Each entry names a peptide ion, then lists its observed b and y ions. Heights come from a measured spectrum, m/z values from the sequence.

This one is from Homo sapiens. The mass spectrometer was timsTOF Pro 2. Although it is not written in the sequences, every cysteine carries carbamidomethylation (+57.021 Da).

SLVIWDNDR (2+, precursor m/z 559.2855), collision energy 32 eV
```
300.1918 <100.00> = b3;
404.1888 <59.33> = y3;
519.2158 <45.04> = y4;
599.3552 <52.73> = b5;
705.2951 <100.00> = y5;
818.3792 <98.88> = y6;
917.4476 <43.95> = y7;
943.4520 <21.97> = b8
```

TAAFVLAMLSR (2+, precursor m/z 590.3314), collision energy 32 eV
```
244.1292 <78.42> = b3;
391.1976 <53.42> = b4;
490.2660 <43.19> = b5;
506.2755 <75.00> = y4;
577.3126 <50.00> = y5;
674.3872 <31.81> = b7;
690.3967 <100.00> = y6;
789.4651 <60.21> = y7;
936.5335 <82.96> = y8;
1007.5707 <23.86> = y9
```

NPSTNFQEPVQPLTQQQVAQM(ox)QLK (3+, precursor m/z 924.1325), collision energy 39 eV
```
260.1969 <56.57> = y2;
388.2554 <31.33> = y3;
400.1827 <43.45> = b4;
481.2604 <24.24> = y8^2;
514.2256 <42.43> = b5;
535.2908 <23.23> = y4;
545.2897 <39.39> = y9^2;
609.3190 <45.47> = y10^2;
659.8428 <60.61> = y11^2;
661.2940 <48.48> = b6;
663.3494 <59.61> = y5;
716.3848 <43.45> = y12^2;
734.3865 <93.98> = y6;
764.9113 <100.00> = y13^2;
789.3526 <41.41> = b7;
828.9406 <77.79> = y14^2;
833.4550 <49.50> = y7;
918.3952 <76.80> = b8;
927.0011 <48.48> = y16^2;
961.5135 <22.22> = y8;
991.5224 <26.27> = y17^2;
1055.5518 <26.27> = y18^2;
1089.5721 <38.40> = y9;
1114.5164 <11.11> = b10;
1217.6307 <30.30> = y10;
1242.5750 <25.26> = b11;
1318.6783 <34.34> = y11;
1528.8152 <22.22> = y13
```

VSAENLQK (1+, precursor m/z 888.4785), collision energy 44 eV
```
258.1448 <46.88> = b3;
275.1714 <60.94> = y2;
387.1874 <20.31> = b4;
501.2303 <73.44> = b5;
502.2984 <100.00> = y4;
614.3144 <92.19> = b6;
631.3409 <32.81> = y5;
742.3730 <15.62> = b7
```

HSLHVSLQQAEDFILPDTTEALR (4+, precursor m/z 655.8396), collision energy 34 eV
```
288.2030 <11.61> = y2;
331.1745 <28.12> = b6^2;
359.2401 <15.62> = y3;
451.7325 <75.88> = y8^2;
451.7458 <19.64> = b8^2;
475.2412 <27.69> = b4;
488.2827 <11.61> = y4;
508.2746 <21.42> = y9^2;
515.7751 <25.44> = b9^2;
551.2936 <48.66> = b10^2;
574.3096 <17.41> = b5;
589.3304 <23.22> = y5;
615.8149 <24.11> = b11^2;
661.3416 <22.77> = b6;
673.3284 <72.31> = b12^2;
690.3781 <27.69> = y6;
746.8626 <35.72> = b13^2;
774.4257 <10.27> = b7;
803.4046 <22.33> = b14^2;
805.4050 <20.09> = y7;
859.9467 <14.73> = b15^2;
902.4578 <100.00> = y8;
902.4843 <26.78> = b8;
908.4730 <25.44> = b16^2;
1015.5419 <11.16> = y9;
1030.5428 <20.53> = b9;
1073.5549 <10.27> = y19^2;
1230.6226 <15.62> = b11
```

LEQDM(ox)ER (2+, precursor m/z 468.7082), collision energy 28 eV
```
243.1339 <15.38> = b2;
304.1616 <80.76> = y2;
451.1969 <55.13> = y3;
566.2239 <89.75> = y4;
694.2825 <100.00> = y5;
823.3251 <67.97> = y6
```